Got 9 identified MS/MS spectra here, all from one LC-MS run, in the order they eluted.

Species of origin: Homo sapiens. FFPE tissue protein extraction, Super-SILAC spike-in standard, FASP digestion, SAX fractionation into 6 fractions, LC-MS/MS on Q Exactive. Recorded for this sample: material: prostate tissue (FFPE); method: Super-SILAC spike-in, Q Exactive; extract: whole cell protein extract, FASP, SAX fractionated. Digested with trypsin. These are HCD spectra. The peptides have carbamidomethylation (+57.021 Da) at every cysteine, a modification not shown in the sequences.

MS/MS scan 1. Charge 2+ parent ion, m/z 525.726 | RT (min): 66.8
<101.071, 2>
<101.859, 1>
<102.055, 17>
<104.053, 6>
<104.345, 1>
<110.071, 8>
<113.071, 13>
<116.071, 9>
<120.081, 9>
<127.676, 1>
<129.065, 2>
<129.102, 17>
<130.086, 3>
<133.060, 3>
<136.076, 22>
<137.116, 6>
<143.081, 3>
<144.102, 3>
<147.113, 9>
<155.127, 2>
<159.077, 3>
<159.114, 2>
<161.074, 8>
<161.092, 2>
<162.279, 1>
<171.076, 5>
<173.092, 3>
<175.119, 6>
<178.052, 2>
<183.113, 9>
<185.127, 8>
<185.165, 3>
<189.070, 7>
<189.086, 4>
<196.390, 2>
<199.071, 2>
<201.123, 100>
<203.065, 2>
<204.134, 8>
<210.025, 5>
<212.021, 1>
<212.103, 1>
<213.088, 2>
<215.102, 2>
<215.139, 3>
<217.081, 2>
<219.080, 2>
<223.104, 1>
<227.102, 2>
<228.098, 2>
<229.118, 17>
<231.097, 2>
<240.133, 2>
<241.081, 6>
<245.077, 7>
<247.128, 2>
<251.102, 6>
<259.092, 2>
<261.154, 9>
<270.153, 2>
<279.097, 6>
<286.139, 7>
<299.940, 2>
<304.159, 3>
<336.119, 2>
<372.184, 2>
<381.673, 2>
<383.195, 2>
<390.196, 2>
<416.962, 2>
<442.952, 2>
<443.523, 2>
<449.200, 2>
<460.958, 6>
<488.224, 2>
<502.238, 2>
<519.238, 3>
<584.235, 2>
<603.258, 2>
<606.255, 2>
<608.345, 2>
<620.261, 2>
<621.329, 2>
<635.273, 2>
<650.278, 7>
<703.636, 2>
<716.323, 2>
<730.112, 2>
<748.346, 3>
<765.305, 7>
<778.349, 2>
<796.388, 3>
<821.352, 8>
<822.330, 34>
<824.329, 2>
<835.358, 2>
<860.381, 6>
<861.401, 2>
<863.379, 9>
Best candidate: DLGN[Deamidated]MEENK (0.99)
Formula: C41H67N11O19S
Species: Homo sapiens
Neutral mass: 1049.437 Da
Marked peaks: 102.06 Imm-E | 104.05 Imm-M | 129.10 y1-H2O | 130.09 y1-NH3 | 147.11 y1 | 201.12 a2 | 229.12 b2 | 261.15 y2 | 286.14 b3 | 372.18 y3-H2O | 390.20 y3 | 519.24 y4 | 650.28 y5 | 765.31 y6 | 822.33 y7

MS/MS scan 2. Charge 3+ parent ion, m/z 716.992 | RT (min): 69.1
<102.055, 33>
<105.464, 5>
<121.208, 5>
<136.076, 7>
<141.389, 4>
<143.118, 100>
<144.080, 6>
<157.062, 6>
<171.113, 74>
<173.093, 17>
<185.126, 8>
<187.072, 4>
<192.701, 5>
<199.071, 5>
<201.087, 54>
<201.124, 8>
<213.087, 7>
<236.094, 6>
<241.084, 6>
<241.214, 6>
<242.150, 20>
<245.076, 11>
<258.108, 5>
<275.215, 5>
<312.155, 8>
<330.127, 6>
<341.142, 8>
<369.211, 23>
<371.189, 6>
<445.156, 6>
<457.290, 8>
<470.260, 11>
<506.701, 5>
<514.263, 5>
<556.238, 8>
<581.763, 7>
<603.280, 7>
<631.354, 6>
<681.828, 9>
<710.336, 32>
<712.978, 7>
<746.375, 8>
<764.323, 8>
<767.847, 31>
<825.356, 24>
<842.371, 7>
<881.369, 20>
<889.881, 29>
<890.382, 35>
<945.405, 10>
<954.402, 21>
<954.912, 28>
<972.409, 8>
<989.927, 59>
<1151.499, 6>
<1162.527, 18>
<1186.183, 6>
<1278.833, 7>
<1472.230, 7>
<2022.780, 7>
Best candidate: AVAEEDN[Deamidated]GSIGEETDSSPGRK (0.99)
Formula: C85H137N25O40
Species: Homo sapiens
Neutral mass: 2147.954 Da
Marked peaks: 102.06 Imm-E | 143.12 a2 | 171.11 b2 | 173.09 int. AE-CO | 187.07 int. GE | 201.09 int. AE | 201.12 int. SI | 242.15 b3 | 245.08 int. ED | 330.13 int. AEE | 371.19 b4 | 445.16 int. AEED | 457.29 y4 | 581.76 y11^2+ | 631.35 y6 | 681.83 y13^2+ | 710.34 y14^2+ | 746.38 y7 | 767.85 y15^2+ | 825.36 y16^2+ | 881.37 y17-NH3^2+ | 889.88 y17^2+ | 890.38 y17^2+ iso1 | 945.41 y18-H2O^2+ | 954.40 y18^2+ | 954.91 y18^2+ iso1 | 989.93 y19^2+ | 1162.53 y11

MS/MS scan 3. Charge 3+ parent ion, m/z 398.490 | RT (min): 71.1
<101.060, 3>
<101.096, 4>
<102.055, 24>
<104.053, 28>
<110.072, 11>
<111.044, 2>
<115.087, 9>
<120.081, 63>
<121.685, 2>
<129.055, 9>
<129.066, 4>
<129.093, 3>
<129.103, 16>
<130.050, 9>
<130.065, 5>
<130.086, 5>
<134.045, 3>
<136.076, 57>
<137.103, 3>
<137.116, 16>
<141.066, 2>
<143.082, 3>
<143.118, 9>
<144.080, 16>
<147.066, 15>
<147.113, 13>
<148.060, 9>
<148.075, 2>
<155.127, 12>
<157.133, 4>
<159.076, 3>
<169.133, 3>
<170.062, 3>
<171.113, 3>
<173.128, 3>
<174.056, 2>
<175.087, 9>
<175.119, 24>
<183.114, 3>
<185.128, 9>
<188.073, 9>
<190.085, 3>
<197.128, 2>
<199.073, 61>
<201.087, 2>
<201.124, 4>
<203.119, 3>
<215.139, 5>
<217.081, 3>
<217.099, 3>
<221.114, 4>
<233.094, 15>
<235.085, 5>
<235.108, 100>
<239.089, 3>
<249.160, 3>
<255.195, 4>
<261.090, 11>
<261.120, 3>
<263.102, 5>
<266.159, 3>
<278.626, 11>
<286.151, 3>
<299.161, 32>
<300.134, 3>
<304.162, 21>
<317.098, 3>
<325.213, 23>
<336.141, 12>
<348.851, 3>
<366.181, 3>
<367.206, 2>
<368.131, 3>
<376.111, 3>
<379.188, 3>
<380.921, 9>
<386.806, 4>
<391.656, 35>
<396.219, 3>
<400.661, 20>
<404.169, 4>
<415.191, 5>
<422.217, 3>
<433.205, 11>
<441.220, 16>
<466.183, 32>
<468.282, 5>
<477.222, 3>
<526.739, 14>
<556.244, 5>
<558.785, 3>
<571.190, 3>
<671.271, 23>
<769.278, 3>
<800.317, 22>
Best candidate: DFMEDDHER (0.99)
Formula: C48H68N14O20S
Species: Homo sapiens
Neutral mass: 1192.448 Da
Marked peaks: 102.06 Imm-E | 104.05 Imm-M | 110.07 Imm-H | 120.08 Imm-F | 175.12 y1 | 221.11 y3^2+ | 233.09 int. ME-CO | 235.11 a2 | 261.09 int. ME | 263.10 b2 | 278.63 y4^2+ | 286.15 y2-H2O | 304.16 y2 | 336.14 y5^2+ | 391.66 y6-H2O^2+ | 400.66 y6^2+ | 441.22 y3 | 466.18 y7^2+ | 556.24 y4 | 671.27 y5 | 800.32 y6

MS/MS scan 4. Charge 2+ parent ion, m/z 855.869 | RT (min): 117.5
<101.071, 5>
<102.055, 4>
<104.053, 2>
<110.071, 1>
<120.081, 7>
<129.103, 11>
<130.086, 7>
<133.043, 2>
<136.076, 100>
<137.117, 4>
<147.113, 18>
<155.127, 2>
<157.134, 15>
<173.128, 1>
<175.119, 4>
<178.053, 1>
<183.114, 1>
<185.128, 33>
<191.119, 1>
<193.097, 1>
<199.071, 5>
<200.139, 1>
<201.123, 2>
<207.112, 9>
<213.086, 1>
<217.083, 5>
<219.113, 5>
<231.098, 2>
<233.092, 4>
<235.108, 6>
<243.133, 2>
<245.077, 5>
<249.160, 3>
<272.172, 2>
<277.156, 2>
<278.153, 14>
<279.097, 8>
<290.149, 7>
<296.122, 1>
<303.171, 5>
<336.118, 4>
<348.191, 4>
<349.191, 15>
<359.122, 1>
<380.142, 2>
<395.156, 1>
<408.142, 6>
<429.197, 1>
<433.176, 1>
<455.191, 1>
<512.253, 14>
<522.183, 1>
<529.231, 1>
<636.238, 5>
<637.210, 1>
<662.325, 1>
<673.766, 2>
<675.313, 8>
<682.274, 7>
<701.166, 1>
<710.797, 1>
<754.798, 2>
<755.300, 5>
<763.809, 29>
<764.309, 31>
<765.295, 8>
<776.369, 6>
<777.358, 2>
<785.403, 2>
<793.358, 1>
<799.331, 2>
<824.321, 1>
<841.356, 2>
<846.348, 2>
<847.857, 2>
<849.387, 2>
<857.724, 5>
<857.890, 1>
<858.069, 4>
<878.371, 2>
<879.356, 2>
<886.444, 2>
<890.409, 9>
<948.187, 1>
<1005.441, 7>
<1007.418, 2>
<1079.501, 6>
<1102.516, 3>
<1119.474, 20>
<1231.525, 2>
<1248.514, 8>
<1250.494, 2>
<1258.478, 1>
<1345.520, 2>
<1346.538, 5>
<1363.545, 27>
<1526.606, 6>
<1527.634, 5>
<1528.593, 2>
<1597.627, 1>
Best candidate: LAYN[Deamidated]ENDNTYYAMK (0.99)
Formula: C75H107N17O27S
Species: Homo sapiens
Neutral mass: 1709.723 Da
Marked peaks: 102.06 Imm-E | 104.05 Imm-M | 129.10 y1-H2O | 130.09 y1-NH3 | 136.08 Imm-Y | 147.11 y1 | 157.13 a2 | 185.13 b2 | 207.11 int. AY-CO | 217.08 int. N[Deamidated]E-CO | 235.11 int. AY | 245.08 int. N[Deamidated]E | 278.15 y2 | 279.10 int. YN[Deamidated] | 348.19 b3 | 349.19 y3 | 359.12 int. N[Deamidated]EN | 408.14 int. YN[Deamidated]E | 512.25 y4 | 522.18 int. YN[Deamidated]EN | 673.77 y11-NH3^2+ | 675.31 y5 | 682.27 y11^2+ | 754.80 y12-H2O^2+ | 755.30 y12-NH3^2+ | 763.81 y12^2+ | 764.31 y12^2+ iso1 | 776.37 y6 | 799.33 y13^2+ | 890.41 y7 | 1005.44 y8 | 1119.47 y9 | 1248.51 y10 | 1345.52 b11-NH3 | 1363.55 y11 | 1526.61 y12 | 1597.63 y13

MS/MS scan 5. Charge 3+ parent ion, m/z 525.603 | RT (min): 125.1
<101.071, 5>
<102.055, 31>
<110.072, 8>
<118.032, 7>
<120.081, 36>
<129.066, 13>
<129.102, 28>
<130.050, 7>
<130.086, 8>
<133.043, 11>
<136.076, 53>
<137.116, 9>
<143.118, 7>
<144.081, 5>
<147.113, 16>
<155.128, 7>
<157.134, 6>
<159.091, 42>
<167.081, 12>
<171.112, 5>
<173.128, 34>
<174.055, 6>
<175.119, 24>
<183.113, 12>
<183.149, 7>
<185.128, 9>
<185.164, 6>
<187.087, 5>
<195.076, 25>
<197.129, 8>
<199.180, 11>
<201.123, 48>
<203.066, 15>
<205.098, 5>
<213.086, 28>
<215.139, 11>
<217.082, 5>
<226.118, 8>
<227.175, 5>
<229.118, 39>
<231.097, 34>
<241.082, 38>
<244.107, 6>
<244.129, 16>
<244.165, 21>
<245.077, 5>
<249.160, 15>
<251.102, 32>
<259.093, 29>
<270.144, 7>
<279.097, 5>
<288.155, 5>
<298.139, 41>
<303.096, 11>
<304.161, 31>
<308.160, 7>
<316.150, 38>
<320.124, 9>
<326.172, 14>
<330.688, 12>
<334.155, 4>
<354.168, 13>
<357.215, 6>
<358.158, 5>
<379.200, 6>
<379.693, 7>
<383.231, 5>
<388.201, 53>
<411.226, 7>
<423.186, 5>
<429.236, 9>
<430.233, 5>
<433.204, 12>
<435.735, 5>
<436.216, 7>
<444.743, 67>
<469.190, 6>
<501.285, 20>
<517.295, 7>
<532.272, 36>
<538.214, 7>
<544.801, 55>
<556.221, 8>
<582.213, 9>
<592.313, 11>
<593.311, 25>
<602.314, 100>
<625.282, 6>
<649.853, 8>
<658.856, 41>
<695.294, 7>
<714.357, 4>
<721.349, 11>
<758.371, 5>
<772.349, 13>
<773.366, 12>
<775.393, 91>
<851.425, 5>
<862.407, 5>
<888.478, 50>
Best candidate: EEIDSILN[Deamidated]KVEER (0.99)
Formula: C66H111N17O27
Species: Homo sapiens
Neutral mass: 1573.787 Da
Marked peaks: 102.06 a1 | 173.13 int. SI-CO | 175.12 y1 | 183.11 int. SI-H2O | 199.18 int. IL-CO | 201.12 int. SI | 203.07 int. DS | 227.18 int. IL | 229.12 int. ID | 231.10 a2 | 241.08 b2-H2O | 244.13 int. N[Deamidated]K | 259.09 b2 | 298.14 int. IDS-H2O | 304.16 y2 | 316.15 int. IDS | 330.69 y5^2+ | 354.17 b3-H2O | 357.22 int. LN[Deamidated]K | 358.16 int. EID | 388.20 y6^2+ | 429.24 int. IDSI | 433.20 y3 | 435.74 y7-H2O^2+ | 444.74 y7^2+ | 469.19 b4-H2O | 501.29 y8^2+ | 532.27 y4 | 544.80 y9^2+ | 556.22 b5-H2O | 593.31 y10-H2O^2+ | 602.31 y10^2+ | 649.85 y11-H2O^2+ | 658.86 y11^2+ | 758.37 y6-NH3 | 775.39 y6 | 888.48 y7

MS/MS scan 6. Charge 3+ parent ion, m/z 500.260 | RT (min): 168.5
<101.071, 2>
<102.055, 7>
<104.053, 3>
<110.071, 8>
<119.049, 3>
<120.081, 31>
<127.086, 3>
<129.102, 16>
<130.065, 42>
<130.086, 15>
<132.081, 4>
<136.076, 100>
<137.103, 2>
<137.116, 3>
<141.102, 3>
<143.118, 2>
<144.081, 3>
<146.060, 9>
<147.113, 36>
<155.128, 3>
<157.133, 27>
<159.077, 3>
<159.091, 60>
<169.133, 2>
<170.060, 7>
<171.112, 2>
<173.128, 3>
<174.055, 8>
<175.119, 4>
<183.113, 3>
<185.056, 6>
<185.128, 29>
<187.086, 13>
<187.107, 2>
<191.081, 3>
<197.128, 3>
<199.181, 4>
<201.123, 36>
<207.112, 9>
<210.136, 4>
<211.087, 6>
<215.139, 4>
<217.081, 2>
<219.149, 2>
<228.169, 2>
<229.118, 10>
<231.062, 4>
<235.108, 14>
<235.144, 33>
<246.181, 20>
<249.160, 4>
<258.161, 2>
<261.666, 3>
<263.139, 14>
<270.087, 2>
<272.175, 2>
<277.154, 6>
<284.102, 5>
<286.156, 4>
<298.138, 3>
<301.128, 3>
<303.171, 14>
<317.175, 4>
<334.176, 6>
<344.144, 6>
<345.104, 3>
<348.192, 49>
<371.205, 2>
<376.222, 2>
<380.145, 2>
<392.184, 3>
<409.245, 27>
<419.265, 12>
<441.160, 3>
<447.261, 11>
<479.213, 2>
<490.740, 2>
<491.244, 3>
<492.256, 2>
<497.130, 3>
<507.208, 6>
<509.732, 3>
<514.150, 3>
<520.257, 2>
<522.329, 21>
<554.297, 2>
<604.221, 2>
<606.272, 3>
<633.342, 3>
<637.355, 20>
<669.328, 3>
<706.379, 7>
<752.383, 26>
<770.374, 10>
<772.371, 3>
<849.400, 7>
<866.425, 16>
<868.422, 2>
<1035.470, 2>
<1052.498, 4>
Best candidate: LAYVWNN[Deamidated]DIYVK (0.98)
Formula: C72H103N15O20
Species: Homo sapiens
Neutral mass: 1497.758 Da
Marked peaks: 129.10 y1-H2O | 130.09 y1-NH3 | 136.08 Imm-Y | 147.11 y1 | 157.13 a2 | 159.09 Imm-W | 185.13 b2 | 201.12 int. DI-CO | 207.11 int. AY-CO | 228.17 y2-H2O | 229.12 int. DI | 231.06 int. N[Deamidated]D | 235.11 int. AY | 235.14 int. YV-CO | 246.18 y2 | 249.16 int. IY-CO | 258.16 int. VW-CO | 261.67 y4^2+ | 263.14 int. YV | 277.15 int. IY | 286.16 int. VW | 301.13 int. WN | 334.18 int. AYV | 344.14 int. N[Deamidated]DI | 345.10 int. NN[Deamidated]D | 348.19 b3 | 376.22 int. IYV | 392.18 int. DIY | 409.25 y3 | 419.27 a4 | 447.26 b4 | 507.21 int. N[Deamidated]DIY | 520.26 int. AYVW | 522.33 y4 | 633.34 b5 | 637.36 y5 | 752.38 y6 | 849.40 y7-NH3 | 866.43 y7 | 1035.47 y8-NH3 | 1052.50 y8

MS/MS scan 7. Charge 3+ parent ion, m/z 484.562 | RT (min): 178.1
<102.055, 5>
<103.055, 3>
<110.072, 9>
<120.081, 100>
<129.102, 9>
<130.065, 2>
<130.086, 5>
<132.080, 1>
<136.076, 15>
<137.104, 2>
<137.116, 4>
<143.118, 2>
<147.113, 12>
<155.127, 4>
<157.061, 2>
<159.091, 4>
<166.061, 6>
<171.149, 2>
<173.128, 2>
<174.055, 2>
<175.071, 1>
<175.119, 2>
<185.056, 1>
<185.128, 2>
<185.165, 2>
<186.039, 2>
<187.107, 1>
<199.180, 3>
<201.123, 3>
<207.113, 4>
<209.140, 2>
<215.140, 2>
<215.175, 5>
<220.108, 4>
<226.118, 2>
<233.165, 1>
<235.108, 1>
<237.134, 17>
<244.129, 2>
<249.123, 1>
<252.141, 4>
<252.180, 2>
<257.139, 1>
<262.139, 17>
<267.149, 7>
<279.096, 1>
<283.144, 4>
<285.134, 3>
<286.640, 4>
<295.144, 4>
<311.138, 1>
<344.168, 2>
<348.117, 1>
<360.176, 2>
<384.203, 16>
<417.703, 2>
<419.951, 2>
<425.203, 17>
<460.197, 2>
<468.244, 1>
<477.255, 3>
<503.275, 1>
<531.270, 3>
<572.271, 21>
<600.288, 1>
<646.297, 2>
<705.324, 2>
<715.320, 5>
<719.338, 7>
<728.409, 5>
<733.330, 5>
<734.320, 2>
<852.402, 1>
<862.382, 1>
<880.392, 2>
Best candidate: VHFFN[Deamidated]SFFYDK (0.99)
Formula: C73H90N14O18
Species: Homo sapiens
Neutral mass: 1450.664 Da
Marked peaks: 110.07 Imm-H | 120.08 Imm-F | 129.10 y1-H2O | 130.09 y1-NH3 | 136.08 Imm-Y | 147.11 y1 | 207.11 int. SF-CO | 209.14 a2 | 235.11 int. SF | 237.13 b2 | 244.13 y2-H2O | 257.14 int. HF-CO | 262.14 y2 | 267.15 int. FF-CO | 279.10 int. YD | 283.14 int. FY-CO | 285.13 int. HF | 286.64 y4^2+ | 295.14 int. FF | 311.14 int. FY | 360.18 y5^2+ | 384.20 b3 | 425.20 y3 | 503.28 a4 | 531.27 b4 | 572.27 y4 | 646.30 b5 | 715.32 b6-H2O | 719.34 y5 | 733.33 b6 | 852.40 a7 | 862.38 b7-H2O | 880.39 b7

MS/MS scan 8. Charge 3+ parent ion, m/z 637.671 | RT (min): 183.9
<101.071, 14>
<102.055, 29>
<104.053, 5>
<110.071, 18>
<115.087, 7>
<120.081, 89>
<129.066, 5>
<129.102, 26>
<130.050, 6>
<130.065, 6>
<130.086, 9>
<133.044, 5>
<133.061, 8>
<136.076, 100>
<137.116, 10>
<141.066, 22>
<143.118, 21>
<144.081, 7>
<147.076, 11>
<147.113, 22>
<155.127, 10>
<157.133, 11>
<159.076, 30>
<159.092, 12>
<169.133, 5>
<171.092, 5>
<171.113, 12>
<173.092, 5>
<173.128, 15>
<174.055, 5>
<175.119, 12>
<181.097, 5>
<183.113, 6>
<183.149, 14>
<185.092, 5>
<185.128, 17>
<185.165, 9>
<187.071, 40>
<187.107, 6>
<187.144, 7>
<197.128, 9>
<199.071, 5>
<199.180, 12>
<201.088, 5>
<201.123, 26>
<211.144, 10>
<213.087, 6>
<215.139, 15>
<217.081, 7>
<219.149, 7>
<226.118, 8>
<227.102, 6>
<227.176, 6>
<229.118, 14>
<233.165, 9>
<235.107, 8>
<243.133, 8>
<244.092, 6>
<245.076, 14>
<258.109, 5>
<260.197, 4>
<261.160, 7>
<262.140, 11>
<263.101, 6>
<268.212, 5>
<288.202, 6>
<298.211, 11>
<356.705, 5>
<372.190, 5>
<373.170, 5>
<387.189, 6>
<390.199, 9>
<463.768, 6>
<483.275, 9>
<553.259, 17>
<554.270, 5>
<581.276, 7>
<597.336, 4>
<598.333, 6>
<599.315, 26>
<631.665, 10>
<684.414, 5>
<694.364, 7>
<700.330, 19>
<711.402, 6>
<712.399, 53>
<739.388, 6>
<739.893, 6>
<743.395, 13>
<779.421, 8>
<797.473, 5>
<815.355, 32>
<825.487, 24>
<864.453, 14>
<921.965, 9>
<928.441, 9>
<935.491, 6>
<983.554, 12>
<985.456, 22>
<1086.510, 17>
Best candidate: VRDVELLTGLDFYQDK (0.99)
Formula: C86H135N21O28
Species: Homo sapiens
Neutral mass: 1909.991 Da
Marked peaks: 101.07 Imm-Q | 102.06 Imm-E | 120.08 b2-NH3^2+ | 129.10 y1-H2O | 130.09 y1-NH3 | 136.08 Imm-Y | 141.07 int. TG-H2O | 143.12 int. GL-CO | 147.11 y1 | 159.08 int. TG | 171.11 int. GL | 187.14 int. LT-CO | 197.13 int. LT-H2O | 199.18 int. LL-CO | 201.12 int. VE-CO | 215.14 int. LT | 227.18 int. LL | 229.12 int. VE | 235.11 int. DF-CO | 243.13 int. EL | 244.09 int. QD | 262.14 y2 | 263.10 int. DF | 356.71 b6^2+ | 372.19 y3-H2O | 373.17 y3-NH3 | 387.19 int. TGLD | 390.20 y3 | 463.77 b8^2+ | 483.28 b9-H2O^2+ | 553.26 y4 | 597.34 b11-H2O^2+ | 599.32 b5 | 631.67 precursor-H2O^3+ | 700.33 y5 | 712.40 b6 | 815.36 y6 | 825.49 b7 | 928.44 y7 | 983.55 b9 | 985.46 y8 | 1086.51 y9

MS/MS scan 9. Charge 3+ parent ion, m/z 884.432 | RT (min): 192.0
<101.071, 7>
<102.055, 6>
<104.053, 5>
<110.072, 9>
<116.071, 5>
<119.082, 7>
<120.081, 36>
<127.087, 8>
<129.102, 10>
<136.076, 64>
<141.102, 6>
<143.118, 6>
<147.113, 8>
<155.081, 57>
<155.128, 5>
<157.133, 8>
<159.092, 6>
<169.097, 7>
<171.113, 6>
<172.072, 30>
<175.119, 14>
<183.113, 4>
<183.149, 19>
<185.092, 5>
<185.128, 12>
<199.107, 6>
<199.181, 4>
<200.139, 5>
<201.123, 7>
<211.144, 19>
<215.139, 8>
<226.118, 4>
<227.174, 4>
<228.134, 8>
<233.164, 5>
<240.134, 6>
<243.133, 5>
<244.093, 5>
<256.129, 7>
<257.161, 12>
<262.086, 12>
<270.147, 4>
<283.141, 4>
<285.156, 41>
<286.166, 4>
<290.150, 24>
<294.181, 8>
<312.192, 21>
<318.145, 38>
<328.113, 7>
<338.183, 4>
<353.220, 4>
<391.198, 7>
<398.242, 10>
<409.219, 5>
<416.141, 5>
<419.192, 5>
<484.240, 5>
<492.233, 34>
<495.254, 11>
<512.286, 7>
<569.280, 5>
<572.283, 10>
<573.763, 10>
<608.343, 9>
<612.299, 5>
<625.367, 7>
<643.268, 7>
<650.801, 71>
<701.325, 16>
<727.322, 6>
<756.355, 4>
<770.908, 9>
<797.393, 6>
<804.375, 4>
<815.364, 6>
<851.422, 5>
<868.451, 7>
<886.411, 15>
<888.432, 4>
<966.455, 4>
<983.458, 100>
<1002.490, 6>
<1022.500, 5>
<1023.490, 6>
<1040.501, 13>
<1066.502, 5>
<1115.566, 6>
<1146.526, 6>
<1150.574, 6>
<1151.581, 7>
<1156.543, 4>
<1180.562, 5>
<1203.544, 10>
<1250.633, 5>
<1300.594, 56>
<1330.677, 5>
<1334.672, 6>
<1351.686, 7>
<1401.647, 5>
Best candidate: GNILNLN[Deamidated]GAGDPLTPGYPANEYAYR (0.99)
Formula: C118H175N31O39
Species: Homo sapiens
Neutral mass: 2650.274 Da
Marked peaks: 102.06 Imm-E | 127.09 int. PG-CO | 136.08 Imm-Y | 141.10 int. PA-CO | 155.08 int. PG | 169.10 int. PA | 171.11 int. TP-CO | 172.07 b2 | 175.12 y1 | 183.15 int. PL-CO | 199.11 int. TP | 199.18 int. IL-CO | 200.14 int. NI-CO | 211.14 int. PL | 215.14 int. LT | 227.17 int. IL | 228.13 int. NI | 244.09 int. NE | 256.13 int. TPG | 257.16 a3 | 283.14 int. PAN | 285.16 b3 | 294.18 int. PLT-H2O | 312.19 int. PLT | 318.15 int. PGY | 338.18 y2 | 398.24 b4 | 409.22 y3 | 419.19 int. TPGY | 492.23 y8^2+ | 495.25 b5-NH3 | 512.29 b5 | 572.28 y4 | 573.76 y9^2+ | 608.34 b6-NH3 | 625.37 b6 | 650.80 y11^2+ | 701.33 y5 | 797.39 y14-H2O^2+ | 815.36 y6 | 851.42 b9-NH3 | 868.45 b9 | 886.41 y7 | 983.46 y8 | 1040.50 b11 | 1146.53 y9 | 1203.54 y10 | 1250.63 b13 | 1300.59 y11 | 1351.69 b14 | 1401.65 y12